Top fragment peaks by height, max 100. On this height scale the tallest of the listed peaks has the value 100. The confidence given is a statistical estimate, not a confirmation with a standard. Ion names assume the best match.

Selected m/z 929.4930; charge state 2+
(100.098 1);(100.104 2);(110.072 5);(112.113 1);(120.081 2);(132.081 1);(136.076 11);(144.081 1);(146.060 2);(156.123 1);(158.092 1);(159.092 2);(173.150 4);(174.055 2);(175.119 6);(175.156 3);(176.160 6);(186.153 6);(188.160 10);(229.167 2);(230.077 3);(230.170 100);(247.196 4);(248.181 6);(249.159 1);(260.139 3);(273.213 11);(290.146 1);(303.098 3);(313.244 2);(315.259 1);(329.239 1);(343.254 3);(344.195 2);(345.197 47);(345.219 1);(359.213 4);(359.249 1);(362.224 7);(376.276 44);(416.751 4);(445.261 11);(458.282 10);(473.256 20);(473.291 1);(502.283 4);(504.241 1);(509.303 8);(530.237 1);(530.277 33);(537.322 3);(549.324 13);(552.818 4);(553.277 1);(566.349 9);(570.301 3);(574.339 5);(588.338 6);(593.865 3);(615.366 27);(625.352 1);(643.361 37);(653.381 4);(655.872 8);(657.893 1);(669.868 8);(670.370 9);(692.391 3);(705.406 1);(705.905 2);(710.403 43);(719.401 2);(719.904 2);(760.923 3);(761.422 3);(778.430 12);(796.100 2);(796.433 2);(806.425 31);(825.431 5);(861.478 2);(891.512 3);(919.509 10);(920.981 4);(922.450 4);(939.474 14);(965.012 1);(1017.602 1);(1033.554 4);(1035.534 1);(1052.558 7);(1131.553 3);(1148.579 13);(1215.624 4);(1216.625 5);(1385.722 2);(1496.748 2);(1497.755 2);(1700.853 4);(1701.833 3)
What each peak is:
immonium Y 136.076
immonium W 159.092
internal ND 230.077
tag ion 230.170
b1 345.197
y1-NH3 359.249
y1 376.276
a2 445.261
b2 473.256
a3 502.283
b3 530.277
y2-NH3 549.324
y2 566.349
a4 615.366
b4-H2O 625.352
b4 643.361
y3 653.381
y4-H2O 692.391
y4 710.403
a5 778.430
b5 806.425
y5 825.431
a6 891.512
b6 919.509
precursor-NH3++ 920.981
y6-NH3 922.450
y6 939.474
b7 1033.554
y7-NH3 1035.534
y7 1052.558
b8-NH3 1131.553
b8 1148.579
y8 1215.624
y8 13C 1216.625
y10 1385.722
y11-NH3 1496.748
y11-NH3 13C 1497.755
Call: (tmt)-DQGLYINDGSW(kyn)K(tmt) 90%
PTMs: a TMT 6/10/11-plex tag on the N-terminus, oxidation to kynurenine on W11 and a TMT 6/10/11-plex tag on K12; Formula: C77[13C]8H130N18[15N]2O26; Precursor error: +2.2 ppm; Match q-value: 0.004; From protein: Nicotinamide/nicotinic acid mononucleotide adenylyltransferase 3 (Nmnat3, Q99JR6); Position in protein: 228-239; Species: Mus musculus; Precursor neutral mass: 1856.971 Da; Residues the ladder does not order: none

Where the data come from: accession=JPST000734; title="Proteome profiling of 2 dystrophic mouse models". The sample comes from Mus musculus. Recorded for this sample: strain: C57BL/6 background; material: tibialis anterior muscle; health: mixed: healthy and Duchenne muscular dystrophy models; time: 16 weeks of age; multiplexed genotypes: wild type, mdx, mdx52 (3 mice each); fraction: IEF fraction 20. Digestion: trypsin. Precursors were fragmented using HCD; instrument: Q Exactive.